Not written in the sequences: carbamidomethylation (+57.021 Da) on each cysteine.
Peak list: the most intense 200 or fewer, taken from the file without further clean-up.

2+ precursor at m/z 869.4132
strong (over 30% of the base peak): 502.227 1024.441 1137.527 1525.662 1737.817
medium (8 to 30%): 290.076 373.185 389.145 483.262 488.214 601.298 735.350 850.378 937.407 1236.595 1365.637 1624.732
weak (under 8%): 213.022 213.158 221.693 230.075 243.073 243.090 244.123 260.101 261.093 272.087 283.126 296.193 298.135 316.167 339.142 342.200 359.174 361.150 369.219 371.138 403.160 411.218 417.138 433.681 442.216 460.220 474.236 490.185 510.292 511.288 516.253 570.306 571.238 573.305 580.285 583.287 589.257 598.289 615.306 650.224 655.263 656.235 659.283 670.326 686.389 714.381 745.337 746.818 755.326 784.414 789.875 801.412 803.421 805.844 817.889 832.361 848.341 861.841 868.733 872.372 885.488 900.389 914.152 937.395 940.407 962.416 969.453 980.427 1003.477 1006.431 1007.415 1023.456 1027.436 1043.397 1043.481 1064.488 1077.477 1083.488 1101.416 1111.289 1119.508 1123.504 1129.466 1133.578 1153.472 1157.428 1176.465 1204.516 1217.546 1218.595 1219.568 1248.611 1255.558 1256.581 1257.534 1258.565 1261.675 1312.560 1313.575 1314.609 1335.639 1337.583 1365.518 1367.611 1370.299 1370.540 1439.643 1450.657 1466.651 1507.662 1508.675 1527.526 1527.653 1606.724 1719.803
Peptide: IVCEVLSSDHDGGPPR (almost certain)
Elemental formula: C72H116N22O26S | Theoretical neutral mass: 1736.8152 Da | Error: -1.9 ppm | Cleavages seen: 14 of 15 | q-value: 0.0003 | From protein: Ropporin-1 (Ropn1, Q9ESG2) | Protein positions: 140-155 | Measured neutral mass: 1736.812 Da
Ions assigned:
213.158 b2
230.075 internal-DGG
342.200 internal-EVL
369.219 y3
371.138 internal-VCE-H2O
373.185 b3
389.145 internal-VCE
474.236 a4
483.262 y5
488.214 internal-VCEV
502.227 b4
573.305 a5
580.285 y6-H2O
583.287 b5-H2O
598.289 y6
601.298 b5
686.389 a6
714.381 b6
735.350 y7
801.412 b7
832.361 y8-H2O
850.378 y8
937.407 y9
1003.477 b9
1006.431 y10-H2O
1007.415 y10-NH3
1024.441 y10
1119.508 y11-H2O
1137.527 y11
1218.595 y12-H2O
1219.568 y12-NH3
1236.595 y12
1255.558 b11
1312.560 b12
1365.637 y13
1466.651 b14
1507.662 y14-H2O
1508.675 y14-H2O iso1
1525.662 y14
1606.724 y15-H2O
1624.732 y15
1737.817 prec

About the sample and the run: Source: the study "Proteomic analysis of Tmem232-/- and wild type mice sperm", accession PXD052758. The sample is from Mus musculus. Conditions of this sample: material: sperm from caudal epididymis; time: 8 weeks old; multiplexed genotypes: Tmem232 knockout and wild type. Proteolysis was carried out with trypsin. The measurements were made on timsTOF Pro. Fragment m/z values are singly charged equivalents where a charge could be assigned, and as recorded otherwise.